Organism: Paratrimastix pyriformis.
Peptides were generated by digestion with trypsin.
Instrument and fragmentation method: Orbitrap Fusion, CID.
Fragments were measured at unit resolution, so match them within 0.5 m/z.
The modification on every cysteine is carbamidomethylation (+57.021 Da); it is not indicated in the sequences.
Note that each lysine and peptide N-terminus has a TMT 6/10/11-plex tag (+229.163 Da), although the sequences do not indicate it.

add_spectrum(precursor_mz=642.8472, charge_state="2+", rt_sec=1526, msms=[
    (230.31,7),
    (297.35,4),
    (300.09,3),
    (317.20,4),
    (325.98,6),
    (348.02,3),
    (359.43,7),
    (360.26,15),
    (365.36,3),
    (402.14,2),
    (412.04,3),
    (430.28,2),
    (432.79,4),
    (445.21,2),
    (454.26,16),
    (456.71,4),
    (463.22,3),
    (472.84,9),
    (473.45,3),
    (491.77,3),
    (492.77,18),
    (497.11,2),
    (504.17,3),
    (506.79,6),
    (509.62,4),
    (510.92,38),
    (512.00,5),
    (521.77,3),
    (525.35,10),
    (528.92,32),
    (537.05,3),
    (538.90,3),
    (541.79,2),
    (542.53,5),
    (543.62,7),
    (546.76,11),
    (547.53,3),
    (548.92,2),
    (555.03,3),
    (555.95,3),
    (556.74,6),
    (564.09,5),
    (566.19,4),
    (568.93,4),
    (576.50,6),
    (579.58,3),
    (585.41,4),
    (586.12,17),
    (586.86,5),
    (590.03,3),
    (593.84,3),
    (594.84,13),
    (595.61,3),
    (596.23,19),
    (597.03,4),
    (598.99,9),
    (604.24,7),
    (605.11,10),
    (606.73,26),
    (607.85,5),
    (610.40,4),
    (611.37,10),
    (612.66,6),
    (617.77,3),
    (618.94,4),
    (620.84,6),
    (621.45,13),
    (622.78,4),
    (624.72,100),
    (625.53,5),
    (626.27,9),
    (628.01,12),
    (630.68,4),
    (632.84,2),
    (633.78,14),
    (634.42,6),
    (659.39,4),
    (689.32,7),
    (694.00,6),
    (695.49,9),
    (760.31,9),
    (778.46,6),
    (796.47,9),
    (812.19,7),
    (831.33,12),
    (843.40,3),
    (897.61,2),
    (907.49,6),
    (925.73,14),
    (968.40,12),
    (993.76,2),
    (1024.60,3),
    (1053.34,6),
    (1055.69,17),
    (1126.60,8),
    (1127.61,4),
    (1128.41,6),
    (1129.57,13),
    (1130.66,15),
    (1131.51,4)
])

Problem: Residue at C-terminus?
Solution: It is arginine (R).

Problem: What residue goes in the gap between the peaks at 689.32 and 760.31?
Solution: Spacing 70.99 -> alanine (A), residue mass 71.04.

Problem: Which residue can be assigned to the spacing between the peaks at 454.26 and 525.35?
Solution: The distance between the peaks is 71.09, which fits the residue mass of alanine (A), 71.04.

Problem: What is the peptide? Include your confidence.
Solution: SHAAVTEQGR 0.99

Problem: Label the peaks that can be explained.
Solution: 596.23 -> b4 | 454.26 -> b2 | 360.26 -> y3 | 633.78 -> precursor-H2O++ | 925.73 -> b7 | 831.33 -> y8 | 968.40 -> y9 | 525.35 -> b3 | 760.31 -> y7 | 695.49 -> b5 | 796.47 -> b6 | 689.32 -> y6 | 778.46 -> b6-H2O | 907.49 -> b7-H2O | 597.03 -> b4 M+1 | 317.20 -> b1

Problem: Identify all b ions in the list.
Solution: b1, b2, b3, b4, b5, b6 and b7.

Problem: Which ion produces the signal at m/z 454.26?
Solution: The peak at m/z 454.26 is assigned to b2, which represents the first 2 residues (SH), charge 1+.